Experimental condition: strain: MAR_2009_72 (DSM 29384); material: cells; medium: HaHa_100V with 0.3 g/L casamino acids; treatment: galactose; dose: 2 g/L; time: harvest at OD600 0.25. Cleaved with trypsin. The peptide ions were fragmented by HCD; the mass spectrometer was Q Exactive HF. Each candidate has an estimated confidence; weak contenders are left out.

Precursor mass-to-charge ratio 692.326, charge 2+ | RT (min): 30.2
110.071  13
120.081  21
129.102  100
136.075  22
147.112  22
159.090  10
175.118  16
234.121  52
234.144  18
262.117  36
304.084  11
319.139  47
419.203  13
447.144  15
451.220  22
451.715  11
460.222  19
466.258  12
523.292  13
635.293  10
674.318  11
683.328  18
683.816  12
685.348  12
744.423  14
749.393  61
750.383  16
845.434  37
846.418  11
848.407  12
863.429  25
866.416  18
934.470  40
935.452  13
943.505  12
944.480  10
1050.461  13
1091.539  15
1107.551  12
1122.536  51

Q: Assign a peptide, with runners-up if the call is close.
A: NFGMANPEGYRK
Certainty: very high
Competing matches: none in contention

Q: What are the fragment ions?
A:
ion	m/z
y1-18	129.102
y6	749.393
a2	234.121
y10	1122.536
b3	319.139
y8	934.470
y7-18	845.434
b2	262.117
y7	863.429
imm Y	136.075
y1	147.112
imm F	120.081
p-18^2	683.328
y4	523.292
p-17^2	683.816
y7-17	846.418